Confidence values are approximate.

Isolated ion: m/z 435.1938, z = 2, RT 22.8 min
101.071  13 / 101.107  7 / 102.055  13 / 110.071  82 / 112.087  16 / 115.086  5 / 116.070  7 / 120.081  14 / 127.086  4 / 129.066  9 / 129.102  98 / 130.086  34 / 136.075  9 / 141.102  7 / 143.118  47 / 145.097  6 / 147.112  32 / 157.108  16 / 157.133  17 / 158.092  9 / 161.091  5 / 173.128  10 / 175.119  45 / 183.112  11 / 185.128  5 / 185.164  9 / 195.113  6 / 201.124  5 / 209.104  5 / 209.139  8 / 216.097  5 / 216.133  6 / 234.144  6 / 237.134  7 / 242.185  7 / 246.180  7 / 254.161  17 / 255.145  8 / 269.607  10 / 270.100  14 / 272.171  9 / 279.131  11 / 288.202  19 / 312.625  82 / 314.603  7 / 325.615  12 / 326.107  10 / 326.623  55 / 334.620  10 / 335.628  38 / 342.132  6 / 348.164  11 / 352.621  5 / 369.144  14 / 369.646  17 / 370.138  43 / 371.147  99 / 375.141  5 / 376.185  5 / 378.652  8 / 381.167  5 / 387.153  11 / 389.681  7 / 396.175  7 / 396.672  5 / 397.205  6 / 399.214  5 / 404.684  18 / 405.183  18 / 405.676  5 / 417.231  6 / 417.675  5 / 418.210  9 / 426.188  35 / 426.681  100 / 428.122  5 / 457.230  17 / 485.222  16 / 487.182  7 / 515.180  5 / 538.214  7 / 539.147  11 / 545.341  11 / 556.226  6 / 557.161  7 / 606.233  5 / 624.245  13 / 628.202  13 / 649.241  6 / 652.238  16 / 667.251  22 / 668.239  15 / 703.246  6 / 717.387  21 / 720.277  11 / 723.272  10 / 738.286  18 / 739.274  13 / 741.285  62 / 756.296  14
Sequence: LAEYHAK, carrying a calcium ion in place of two protons (+37.947 Da) at an undetermined site [0.90]
Measured neutral mass: 868.373 Da
Identified fragments:
y1: 147.112
y6: 756.296
y6(2+): 378.652
b2: 185.128
b4: 515.180
b5: 652.238
b5(2+): 326.623
b6: 723.272
y1-H2O: 129.102
y1-NH3: 130.086
y2-NH3: 201.124
y5-H2O: 667.251
y5-NH3: 668.239
y5-NH3(2+): 334.620
y6-H2O: 738.286
y6-NH3: 739.274
y6-H2O(2+): 369.646
y6-NH3(2+): 370.138
a2: 157.133
a4: 487.182
a5: 624.245
precursor-H2O(2+): 426.188
precursor-NH3(2+): 426.681
Imm-K: 101.107
Imm-H: 110.071
Imm-Y: 136.075

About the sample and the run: Species listed for the study: Mycobacterium tuberculosis and Homo sapiens. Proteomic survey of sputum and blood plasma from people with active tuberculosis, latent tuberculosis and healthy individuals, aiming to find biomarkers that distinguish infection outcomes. Sample details: material: blood plasma; extract: FASP tryptic digest. Digestion enzyme: trypsin. Instrument = Q Exactive; fragmentation = HCD.